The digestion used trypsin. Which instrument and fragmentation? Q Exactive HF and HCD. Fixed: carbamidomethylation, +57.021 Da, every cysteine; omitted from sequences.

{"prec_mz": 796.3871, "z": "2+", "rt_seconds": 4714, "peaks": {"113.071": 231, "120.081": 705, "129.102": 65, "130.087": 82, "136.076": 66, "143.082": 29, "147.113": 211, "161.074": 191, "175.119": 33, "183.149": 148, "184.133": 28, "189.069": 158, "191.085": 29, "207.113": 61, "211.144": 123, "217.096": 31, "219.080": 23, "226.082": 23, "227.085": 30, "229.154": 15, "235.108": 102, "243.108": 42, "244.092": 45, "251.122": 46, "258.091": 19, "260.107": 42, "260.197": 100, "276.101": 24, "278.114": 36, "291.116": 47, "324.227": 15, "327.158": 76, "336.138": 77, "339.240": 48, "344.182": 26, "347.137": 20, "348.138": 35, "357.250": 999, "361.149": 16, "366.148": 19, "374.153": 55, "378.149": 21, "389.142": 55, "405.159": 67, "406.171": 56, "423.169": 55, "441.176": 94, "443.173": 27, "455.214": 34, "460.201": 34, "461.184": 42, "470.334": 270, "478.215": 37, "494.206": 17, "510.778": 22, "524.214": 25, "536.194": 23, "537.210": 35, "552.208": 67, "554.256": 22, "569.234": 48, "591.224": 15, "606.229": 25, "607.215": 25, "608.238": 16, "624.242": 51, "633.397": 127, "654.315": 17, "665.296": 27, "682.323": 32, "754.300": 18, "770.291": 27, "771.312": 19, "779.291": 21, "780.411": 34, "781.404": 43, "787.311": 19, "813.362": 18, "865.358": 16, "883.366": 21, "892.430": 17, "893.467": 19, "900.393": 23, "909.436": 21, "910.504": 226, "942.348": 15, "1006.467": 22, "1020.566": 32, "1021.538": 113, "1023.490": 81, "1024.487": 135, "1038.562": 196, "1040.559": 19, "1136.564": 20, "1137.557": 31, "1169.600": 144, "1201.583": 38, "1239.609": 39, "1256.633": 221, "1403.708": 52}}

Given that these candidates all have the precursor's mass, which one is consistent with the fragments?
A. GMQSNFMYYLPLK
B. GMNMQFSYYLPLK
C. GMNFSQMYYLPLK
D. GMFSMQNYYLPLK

Candidate D. The matched b and y ions number 7 for A, 7 for B, 8 for C and 13 for D.

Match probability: 0.99
Peak assignments:
| m/z | ion |
|---|---|
| 147.11 | y1 |
| 260.20 | y2 |
| 357.25 | y3 |
| 470.33 | y4 |
| 633.40 | y5 |
| 910.50 | y7 |
| 1038.56 | y8 |
| 1169.60 | y9 |
| 1256.63 | y10 |
| 1403.71 | y11 |
| 189.07 | b2 |
| 336.14 | b3 |
| 423.17 | b4 |
| 129.10 | y1-H2O |
| 130.09 | y1-NH3 |
| 339.24 | y3-H2O |
| 1021.54 | y8-NH3 |
| 1239.61 | y10-NH3 |
| 405.16 | b4-H2O |
| 779.29 | b7-NH3 |
| 942.35 | b8-NH3 |
| 161.07 | a2 |
| 183.15 | int(LP-CO) |
| 191.09 | int(SM-CO) |
| 207.11 | int(FS-CO) |
| 211.14 | int(LP) |
| 217.10 | int(FS-H2O) |
| 219.08 | int(SM) |
| 235.11 | int(FS) |
| 243.11 | int(QN) |
| 260.11 | int(MQ) |
| 278.11 | int(NY) |
| 324.23 | int(LPL) |
| 347.14 | int(SMQ) |
| 348.14 | int(MFS-H2O) |
| 366.15 | int(MFS) |
| 406.17 | int(QNY) |
| 441.18 | int(NYY) |
| 461.18 | int(SMQN) |
| 494.21 | int(FSMQ) |
| 537.21 | int(MQNY) |
| 569.23 | int(QNYY) |
| 120.08 | imm(F) |
| 136.08 | imm(Y) |